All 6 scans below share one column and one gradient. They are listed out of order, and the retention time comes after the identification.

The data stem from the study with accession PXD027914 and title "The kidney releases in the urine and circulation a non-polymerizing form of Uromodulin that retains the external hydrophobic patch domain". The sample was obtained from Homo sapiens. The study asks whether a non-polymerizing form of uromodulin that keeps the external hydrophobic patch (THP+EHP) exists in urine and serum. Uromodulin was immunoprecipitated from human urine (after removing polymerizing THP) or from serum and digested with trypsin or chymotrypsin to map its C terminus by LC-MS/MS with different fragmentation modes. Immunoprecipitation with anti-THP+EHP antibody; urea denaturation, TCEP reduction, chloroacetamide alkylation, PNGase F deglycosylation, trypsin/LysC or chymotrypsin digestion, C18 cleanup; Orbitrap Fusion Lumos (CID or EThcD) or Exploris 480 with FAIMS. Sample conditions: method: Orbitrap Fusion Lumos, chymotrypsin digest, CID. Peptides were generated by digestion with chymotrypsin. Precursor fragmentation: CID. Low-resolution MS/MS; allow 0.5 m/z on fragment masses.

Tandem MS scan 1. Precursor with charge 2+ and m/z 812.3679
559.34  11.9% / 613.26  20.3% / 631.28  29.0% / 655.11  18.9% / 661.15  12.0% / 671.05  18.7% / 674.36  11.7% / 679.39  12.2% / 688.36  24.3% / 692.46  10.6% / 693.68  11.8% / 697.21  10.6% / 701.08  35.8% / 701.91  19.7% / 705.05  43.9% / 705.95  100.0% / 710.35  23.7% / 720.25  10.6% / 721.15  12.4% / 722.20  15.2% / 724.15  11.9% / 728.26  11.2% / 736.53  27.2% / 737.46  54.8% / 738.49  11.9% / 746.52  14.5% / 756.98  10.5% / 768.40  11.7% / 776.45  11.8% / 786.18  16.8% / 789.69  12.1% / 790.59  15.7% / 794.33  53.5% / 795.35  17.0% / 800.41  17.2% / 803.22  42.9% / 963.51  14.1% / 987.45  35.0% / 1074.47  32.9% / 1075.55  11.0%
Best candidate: TFTAESPSEDPTRW (very strong)
Annotation:
559.34,y4
674.36,y5
688.36,y12 2+
987.45,y8
1074.47,y9
1075.55,y9 M+1
RT: 66.5 min

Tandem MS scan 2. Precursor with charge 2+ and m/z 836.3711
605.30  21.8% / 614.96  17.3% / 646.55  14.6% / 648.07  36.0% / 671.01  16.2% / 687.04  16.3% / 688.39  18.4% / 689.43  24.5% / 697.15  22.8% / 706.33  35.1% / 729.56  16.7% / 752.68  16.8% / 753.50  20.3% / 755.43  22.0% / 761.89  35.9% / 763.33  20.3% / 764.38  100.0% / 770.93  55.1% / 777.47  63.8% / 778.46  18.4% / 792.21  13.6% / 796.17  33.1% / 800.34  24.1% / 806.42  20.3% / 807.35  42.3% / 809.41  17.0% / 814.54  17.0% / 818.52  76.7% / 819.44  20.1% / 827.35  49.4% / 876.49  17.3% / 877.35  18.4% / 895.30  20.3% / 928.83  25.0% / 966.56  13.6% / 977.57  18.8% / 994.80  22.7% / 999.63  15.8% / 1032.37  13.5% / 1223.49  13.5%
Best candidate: YEDGDDTVATRSTEL (very strong)
Annotation:
605.30,y5
706.33,y6
770.93,b14 2+
777.47,y7
778.46,y7 M+1
796.17,b7
827.35,prec-H2O 2+
876.49,y8
877.35,b8-H2O
895.30,b8
977.57,y9
1223.49,b11
RT: 42.6 min

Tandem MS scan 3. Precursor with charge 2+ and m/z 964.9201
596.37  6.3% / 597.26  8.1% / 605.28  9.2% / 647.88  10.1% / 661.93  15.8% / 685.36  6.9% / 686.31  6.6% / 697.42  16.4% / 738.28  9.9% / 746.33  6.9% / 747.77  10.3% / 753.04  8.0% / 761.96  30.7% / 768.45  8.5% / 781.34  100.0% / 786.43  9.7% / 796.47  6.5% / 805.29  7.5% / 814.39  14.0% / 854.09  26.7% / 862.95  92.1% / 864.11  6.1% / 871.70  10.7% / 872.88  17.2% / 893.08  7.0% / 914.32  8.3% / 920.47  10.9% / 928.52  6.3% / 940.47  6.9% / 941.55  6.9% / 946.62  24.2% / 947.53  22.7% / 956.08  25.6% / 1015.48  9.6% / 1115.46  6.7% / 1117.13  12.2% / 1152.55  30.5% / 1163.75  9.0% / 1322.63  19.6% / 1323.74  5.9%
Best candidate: SGPRC[Carbamidomethyl]QQGSGHGIAESDW (very strong)
Annotation:
605.28,b12 2+
661.93,b13 2+
697.42,b14 2+
761.96,b15 2+
786.43,a7
796.47,b7-H2O
814.39,b7
862.95,b17 2+
893.08,y16 2+
914.32,y8
940.47,b9-H2O
941.55,b9-NH3
956.08,prec-H2O 2+
1015.48,b10
1115.46,y11
1152.55,b11
1322.63,b13
1323.74,b13 M+1
RT: 25.9 min

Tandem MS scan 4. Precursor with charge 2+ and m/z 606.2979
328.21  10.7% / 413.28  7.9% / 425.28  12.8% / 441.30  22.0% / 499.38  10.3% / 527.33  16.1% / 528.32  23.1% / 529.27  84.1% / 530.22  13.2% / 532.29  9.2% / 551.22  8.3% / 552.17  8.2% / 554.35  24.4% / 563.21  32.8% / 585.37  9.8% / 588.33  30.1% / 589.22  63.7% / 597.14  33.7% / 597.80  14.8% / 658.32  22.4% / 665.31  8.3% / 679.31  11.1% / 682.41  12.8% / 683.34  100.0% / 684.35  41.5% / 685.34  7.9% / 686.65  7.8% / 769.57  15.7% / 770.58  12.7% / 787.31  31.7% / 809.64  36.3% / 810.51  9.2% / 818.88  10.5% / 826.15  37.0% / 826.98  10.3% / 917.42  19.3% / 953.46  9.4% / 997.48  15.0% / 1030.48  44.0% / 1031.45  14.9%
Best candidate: TLPLEESM[Oxidation]LY (very strong)
Annotation:
425.28,b4
529.27,y4
530.22,y4 M+1
554.35,b5
597.14,prec-H2O 2+
658.32,y5
665.31,b6-H2O
683.34,b6
684.35,b6 M+1
787.31,y6
917.42,b8
997.48,y8
1030.48,b9
1031.45,b9 M+1
RT: 96.2 min

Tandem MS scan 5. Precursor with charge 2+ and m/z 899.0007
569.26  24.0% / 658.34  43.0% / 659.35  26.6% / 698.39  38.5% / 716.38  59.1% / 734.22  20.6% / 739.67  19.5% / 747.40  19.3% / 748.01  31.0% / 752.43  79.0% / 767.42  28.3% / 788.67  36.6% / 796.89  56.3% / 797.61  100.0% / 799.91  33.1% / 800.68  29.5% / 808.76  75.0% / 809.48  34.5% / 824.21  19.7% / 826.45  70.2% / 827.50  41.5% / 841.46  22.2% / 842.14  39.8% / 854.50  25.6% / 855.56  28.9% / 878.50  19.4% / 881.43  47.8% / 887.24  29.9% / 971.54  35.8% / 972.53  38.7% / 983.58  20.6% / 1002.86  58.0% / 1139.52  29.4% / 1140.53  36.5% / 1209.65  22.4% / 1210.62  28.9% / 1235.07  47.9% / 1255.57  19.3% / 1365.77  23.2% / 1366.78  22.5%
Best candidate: DNKVKIQPDTIIQVW (very strong)
Annotation:
658.34,y5
698.39,b6
747.40,b13 2+
796.89,b14 2+
826.45,b7
827.50,b7 M+1
841.46,y14 2+
971.54,y8
1139.52,b10
1365.77,b12
1366.78,b12 M+1
RT: 107.8 min

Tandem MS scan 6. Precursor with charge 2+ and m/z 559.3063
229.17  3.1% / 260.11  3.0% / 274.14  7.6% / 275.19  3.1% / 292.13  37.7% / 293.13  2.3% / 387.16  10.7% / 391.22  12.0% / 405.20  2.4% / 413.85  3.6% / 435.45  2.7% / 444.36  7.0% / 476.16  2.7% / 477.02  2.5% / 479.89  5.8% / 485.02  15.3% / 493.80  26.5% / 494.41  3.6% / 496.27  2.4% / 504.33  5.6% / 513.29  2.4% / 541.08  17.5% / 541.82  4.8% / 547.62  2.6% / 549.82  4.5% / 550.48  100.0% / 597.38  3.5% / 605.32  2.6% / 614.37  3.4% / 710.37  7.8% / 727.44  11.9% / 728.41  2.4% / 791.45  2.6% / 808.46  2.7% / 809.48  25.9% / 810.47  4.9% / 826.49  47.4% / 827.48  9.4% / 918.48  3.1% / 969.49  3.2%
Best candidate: QANKATLVC[Carbamidomethyl]L (very strong)
Annotation:
274.14,y2-H2O
292.13,y2
391.22,y3
485.02,b9-H2O 2+
493.80,b9 2+
496.27,b5-NH3
504.33,y4
513.29,b5
550.48,prec-H2O 2+
597.38,b6-NH3
605.32,y5
614.37,b6
710.37,b7-NH3
727.44,b7
728.41,b7 M+1
808.46,b8-H2O
809.48,b8-NH3
810.47,b8-NH3 M+1
826.49,b8
827.48,b8 M+1
918.48,y8
969.49,b9-NH3
RT: 39.3 min